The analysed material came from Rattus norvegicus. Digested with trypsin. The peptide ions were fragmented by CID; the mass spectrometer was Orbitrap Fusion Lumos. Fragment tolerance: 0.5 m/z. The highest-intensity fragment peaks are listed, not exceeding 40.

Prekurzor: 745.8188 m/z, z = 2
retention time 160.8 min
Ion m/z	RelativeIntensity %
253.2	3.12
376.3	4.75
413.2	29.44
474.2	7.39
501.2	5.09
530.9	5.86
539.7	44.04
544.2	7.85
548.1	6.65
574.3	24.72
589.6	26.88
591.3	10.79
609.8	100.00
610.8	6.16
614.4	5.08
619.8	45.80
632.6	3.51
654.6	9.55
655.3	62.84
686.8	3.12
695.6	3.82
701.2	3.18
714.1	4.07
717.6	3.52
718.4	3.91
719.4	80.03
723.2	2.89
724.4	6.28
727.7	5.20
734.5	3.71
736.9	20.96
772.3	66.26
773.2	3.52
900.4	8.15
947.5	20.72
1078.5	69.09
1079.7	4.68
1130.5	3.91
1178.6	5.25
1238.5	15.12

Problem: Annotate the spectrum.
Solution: 253.2: y2, 413.2: y3, 544.2: y4, 574.3: b3-NH3, 591.3: b3, 701.2: b4-H2O, 719.4: b4, 736.9: prec-H2O²⁺, 772.3: y6, 773.2: y6 M+1, 900.4: y7, 947.5: b6, 1078.5: b7, 1079.7: b7 M+1, 1130.5: y9, 1238.5: b8

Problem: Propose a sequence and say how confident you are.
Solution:
1) [TMT6plex]-MTEQPMMC[Carbamidomethyl]AY 99%

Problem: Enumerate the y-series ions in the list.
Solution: y2, y3, y4, y6, y7 and y9.